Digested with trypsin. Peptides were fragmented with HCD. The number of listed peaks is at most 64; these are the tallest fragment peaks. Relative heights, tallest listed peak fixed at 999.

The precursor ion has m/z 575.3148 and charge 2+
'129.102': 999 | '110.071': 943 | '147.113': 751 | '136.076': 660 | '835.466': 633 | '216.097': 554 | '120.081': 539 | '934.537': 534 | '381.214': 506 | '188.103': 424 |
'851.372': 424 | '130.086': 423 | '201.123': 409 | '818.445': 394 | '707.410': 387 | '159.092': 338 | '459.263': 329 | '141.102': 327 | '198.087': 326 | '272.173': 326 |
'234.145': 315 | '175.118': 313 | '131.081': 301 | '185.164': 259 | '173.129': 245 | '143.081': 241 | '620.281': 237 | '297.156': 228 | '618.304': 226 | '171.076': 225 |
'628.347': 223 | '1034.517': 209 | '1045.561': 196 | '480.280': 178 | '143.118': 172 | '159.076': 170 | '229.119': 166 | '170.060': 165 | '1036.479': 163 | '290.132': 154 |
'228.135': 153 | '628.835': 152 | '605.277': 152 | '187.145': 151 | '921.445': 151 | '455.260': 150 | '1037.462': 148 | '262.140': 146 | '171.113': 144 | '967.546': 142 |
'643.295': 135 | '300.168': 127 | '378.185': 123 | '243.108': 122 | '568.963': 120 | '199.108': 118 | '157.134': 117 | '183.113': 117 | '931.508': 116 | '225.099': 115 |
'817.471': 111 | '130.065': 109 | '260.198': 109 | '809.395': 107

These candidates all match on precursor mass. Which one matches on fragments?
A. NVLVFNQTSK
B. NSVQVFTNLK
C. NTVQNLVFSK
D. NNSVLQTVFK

Selected: C, NTVQNLVFSK.

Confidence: 99%
Fragment ions:
* 147.113 = y1
* 234.145 = y2
* 381.214 = y3
* 480.280 = y4
* 707.410 = y6
* 835.466 = y7
* 934.537 = y8
* 216.097 = b2
* 129.102 = y1-H2O
* 130.086 = y1-NH3
* 818.445 = y7-NH3
* 198.087 = b2-H2O
* 297.156 = b3-H2O
* 188.103 = a2
* 455.260 = int(VQNL)
* 120.081 = immonium F